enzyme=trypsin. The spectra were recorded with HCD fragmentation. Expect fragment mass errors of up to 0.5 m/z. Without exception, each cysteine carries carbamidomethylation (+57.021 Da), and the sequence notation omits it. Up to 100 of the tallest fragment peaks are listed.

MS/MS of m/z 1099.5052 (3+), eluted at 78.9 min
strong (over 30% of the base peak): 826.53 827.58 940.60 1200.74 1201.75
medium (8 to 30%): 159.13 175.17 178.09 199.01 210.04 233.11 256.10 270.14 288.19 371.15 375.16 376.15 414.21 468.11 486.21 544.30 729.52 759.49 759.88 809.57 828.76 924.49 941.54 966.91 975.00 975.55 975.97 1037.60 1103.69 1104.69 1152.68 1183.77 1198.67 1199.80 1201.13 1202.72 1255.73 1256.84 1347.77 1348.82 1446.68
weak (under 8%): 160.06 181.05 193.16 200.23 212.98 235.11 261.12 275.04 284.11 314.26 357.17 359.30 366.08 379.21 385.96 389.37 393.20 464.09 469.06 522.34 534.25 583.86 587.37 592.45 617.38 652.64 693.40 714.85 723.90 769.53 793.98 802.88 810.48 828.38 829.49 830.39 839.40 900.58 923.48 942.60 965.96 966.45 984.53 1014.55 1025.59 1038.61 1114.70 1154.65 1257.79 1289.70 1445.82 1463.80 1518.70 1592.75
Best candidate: (carb)-SSATDPWHLDHLDSASADFPYNPGQGQAIR (prob. 25%)
Precursor neutral mass: 3295.494 Da
Matched peaks: 159.13 is immonium W, 175.17 is y1, 261.12 is a3, 288.19 is y2, 359.30 is y3, 544.30 is y5, 729.52 is y7, 759.88 is b13²⁺, 809.57 is y8-NH3, 810.48 is y8-NH3 13C, 826.53 is y8, 827.58 is y8 13C, 940.60 is y9, 941.54 is y9 13C, 966.45 is b18-H2O²⁺, 975.55 is b18²⁺, 1103.69 is y10, 1200.74 is y11, 1347.77 is y12, 1348.82 is y12 13C, 1518.70 is b13